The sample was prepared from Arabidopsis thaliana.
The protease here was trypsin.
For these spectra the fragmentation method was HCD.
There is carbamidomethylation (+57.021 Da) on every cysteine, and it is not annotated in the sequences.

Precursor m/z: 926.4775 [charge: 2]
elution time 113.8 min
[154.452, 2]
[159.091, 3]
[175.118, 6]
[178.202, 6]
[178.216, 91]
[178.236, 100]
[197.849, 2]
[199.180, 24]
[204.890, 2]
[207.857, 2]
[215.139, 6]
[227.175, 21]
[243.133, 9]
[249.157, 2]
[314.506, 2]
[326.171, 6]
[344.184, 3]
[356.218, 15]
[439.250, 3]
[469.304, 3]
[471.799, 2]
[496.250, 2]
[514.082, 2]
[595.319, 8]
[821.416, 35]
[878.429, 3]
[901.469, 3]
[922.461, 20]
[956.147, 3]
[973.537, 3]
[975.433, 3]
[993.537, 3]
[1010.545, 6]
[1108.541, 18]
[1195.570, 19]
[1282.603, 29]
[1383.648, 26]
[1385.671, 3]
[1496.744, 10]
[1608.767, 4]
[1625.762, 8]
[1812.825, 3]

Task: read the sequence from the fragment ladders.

Precursor neutral mass is 1850.940 Da (m/z 926.4775, charge state 2+).

Take water plus a proton (19.018) as the start and read the y series from the C-terminus:
y1 175.118: +156.100 = R
y? 496.250: +321.132 = a gap, not read here
y? 595.319: +99.069 = V
y? 821.416: +226.097 = a gap, perhaps E + P
y? 922.461: +101.045 = T
y? 1108.541: +186.080 = W
y? 1195.570: +87.029 = S
y? 1282.603: +87.033 = S
y? 1383.648: +101.045 = T
y? 1496.744: +113.096 = L/I
Last y ion to whole peptide (MH+): 355.20 = a gap, not read here

Starting from a proton (1.007), the b series reads from the N-terminus:
b2 227.175: +226.168 = a gap consistent with L/I + L/I
b3 356.218: +129.043 = E
b4 469.304: +113.086 = L/I

Sequence with mass gaps: <226.168>ELTSSWT<226.097>V<321.132>R. Read L as L or I.

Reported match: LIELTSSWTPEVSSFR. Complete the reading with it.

LI weighs 226.168, for the gap of 226.168.
PE weighs 226.095, for the gap of 226.097.
SSF weighs 321.132, for the gap of 321.132.
The peptide's calculated mass is 1850.941 Da.

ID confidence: very strong
Assigned peaks: imm(W) at 159.091, y(1) at 175.118, a(2) at 199.180, LT internal at 215.139, b(2) at 227.175, IE internal at 243.133, PEV internal at 326.171, b(3) at 356.218, b(4) at 469.304, y(4) at 496.250, y(5) at 595.319, y(7) at 821.416, y(8) at 922.461, y(9) at 1108.541, y(10) at 1195.570, y(11) at 1282.603, y(12) at 1383.648, y(13) at 1496.744, y(14)-NH3 at 1608.767, y(14) at 1625.762